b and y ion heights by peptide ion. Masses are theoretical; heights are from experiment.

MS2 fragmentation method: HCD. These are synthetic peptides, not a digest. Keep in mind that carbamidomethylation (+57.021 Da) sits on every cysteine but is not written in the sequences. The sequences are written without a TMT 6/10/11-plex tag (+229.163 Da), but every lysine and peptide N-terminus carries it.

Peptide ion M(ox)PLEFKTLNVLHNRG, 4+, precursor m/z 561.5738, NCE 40
> 232.14 60 (y2)
> 242.12 270 (y4++)
> 298.67 90 (y5++)
> 346.18 270 (y3)
> 377.21 749 (b1)
> 474.26 20 (b2)
> 483.24 999 (y4)
> 587.34 110 (b3)
> 596.33 589 (y5)
> 610.86 240 (b6++)
> 661.38 190 (b7++)
> 690.92 80 (y10++)
> 695.39 180 (y6)
> 716.39 140 (b4)
> 717.93 50 (b8++)
> 764.45 120 (y11++)
> 774.95 190 (b9++)
> 809.44 370 (y7)
> 828.97 40 (y12++)
> 922.52 80 (y8)
> 1023.57 50 (y9)

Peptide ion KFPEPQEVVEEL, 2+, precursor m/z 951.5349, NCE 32
> 132.10 40 (y1)
> 261.14 20 (y2)
> 390.19 10 (y3)
> 587.43 100 (b1)
> 593.36 160 (b6++)
> 657.88 999 (b7++)
> 707.41 809 (b8++)
> 734.50 80 (b2)
> 756.94 370 (b9++)
> 821.47 260 (b10++)
> 885.99 120 (b11++)
> 960.59 120 (b4)
> 1185.70 10 (b6)
> 1314.75 30 (b7)
> 1413.81 20 (b8)

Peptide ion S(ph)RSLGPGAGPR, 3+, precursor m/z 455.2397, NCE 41
> 175.12 999 (y1)
> 229.13 30 (y5++)
> 272.17 200 (y2)
> 277.14 40 (b2++)
> 277.66 509 (y6++)
> 329.19 490 (y3)
> 400.23 280 (y4)
> 405.71 70 (b5++)
> 457.25 969 (y5)
> 482.74 90 (b7++)
> 518.26 50 (b8++)
> 554.30 769 (y6)
> 611.33 679 (y7)
> 724.41 150 (y8)
> 811.44 210 (y9)

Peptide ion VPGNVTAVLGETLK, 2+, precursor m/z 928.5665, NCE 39
> 329.24 999 (b1)
> 376.28 320 (y1)
> 426.29 20 (b2)
> 483.31 30 (b3)
> 489.36 120 (y2)
> 590.41 210 (y3)
> 597.36 100 (b4)
> 696.42 80 (b5)
> 719.45 70 (y4)
> 764.45 70 (y13++)
> 776.47 360 (y5)
> 797.47 60 (b6)
> 868.51 110 (b7)
> 889.56 330 (y6)
> 967.58 100 (b8)
> 988.62 150 (y7)
> 1059.66 130 (y8)
> 1080.66 50 (b9)
> 1137.68 20 (b10)
> 1160.71 160 (y9)
> 1259.78 30 (y10)
> 1266.73 30 (b11)
> 1367.77 20 (b12)
> 1373.82 30 (y11)
> 1430.84 20 (y12)
> 1527.89 330 (y13)

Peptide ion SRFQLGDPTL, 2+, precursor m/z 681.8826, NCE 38
> 132.10 10 (y1)
> 233.15 30 (y2)
> 330.20 60 (y3)
> 459.77 30 (b6++)
> 473.30 20 (b2)
> 517.29 999 (b7++)
> 565.81 40 (b8++)
> 616.34 30 (b9++)
> 620.37 10 (b3)
> 748.43 10 (b4)
> 861.51 10 (b5)
> 918.54 20 (b6)
> 1033.56 80 (b7)

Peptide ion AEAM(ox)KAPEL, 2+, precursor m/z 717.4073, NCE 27
> 301.21 120 (b1)
> 358.20 190 (y3)
> 429.23 40 (y4)
> 430.25 200 (b2)
> 501.29 80 (b3)
> 503.29 140 (b5++)
> 538.81 999 (b6++)
> 587.34 50 (b7++)
> 648.32 40 (b4)
> 651.86 779 (b8++)
> 786.49 70 (y5)
> 933.53 20 (y6)
> 1004.56 80 (y7)
> 1005.58 30 (b5)
> 1076.62 100 (b6)
> 1133.61 40 (y8)